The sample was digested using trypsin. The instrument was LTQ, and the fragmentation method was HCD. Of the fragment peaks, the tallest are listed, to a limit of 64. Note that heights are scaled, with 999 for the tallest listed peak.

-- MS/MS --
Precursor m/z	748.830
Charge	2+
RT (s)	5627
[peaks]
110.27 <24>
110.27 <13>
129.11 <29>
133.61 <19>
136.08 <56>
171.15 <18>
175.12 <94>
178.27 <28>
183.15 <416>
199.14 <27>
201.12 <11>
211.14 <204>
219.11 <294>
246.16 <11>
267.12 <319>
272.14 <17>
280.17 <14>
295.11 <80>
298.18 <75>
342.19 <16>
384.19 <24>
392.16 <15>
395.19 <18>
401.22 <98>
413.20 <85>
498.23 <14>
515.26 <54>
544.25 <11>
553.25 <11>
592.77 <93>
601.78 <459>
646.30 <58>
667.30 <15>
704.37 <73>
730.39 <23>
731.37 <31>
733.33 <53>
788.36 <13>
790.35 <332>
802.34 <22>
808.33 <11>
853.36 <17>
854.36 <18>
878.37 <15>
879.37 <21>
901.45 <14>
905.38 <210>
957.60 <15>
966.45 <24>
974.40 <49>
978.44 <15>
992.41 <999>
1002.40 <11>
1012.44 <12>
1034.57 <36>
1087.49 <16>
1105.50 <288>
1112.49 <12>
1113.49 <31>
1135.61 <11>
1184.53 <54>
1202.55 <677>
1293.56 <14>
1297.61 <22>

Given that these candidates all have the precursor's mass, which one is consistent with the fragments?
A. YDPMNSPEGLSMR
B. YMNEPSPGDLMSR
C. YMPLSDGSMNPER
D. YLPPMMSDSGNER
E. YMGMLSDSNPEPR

YMPLSDGSMNPER (C).

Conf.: 0.99
Ion assignments: y1 (175.12) | y3 (401.22) | y4 (515.26) | y5 (646.30) | y6 (733.33) | y7 (790.35) | y8 (905.38) | y9 (992.41) | y10 (1105.50) | y10++ (553.25) | y11 (1202.55) | y11++ (601.78) | y12++ (667.30) | b2 (295.11) | b3 (392.16) | y3-NH3 (384.19) | y4-NH3 (498.23) | y9-H2O (974.40) | y10-H2O (1087.49) | y10-H2O++ (544.25) | y11-H2O (1184.53) | y11-H2O++ (592.77) | a2 (267.12) | int PL-CO (183.15) | int LS (201.12) | int PL (211.14) | int PLS-H2O (280.17) | int PLS (298.18) | int MPL (342.19) | int PLSD (413.20) | imm(Y) (136.08)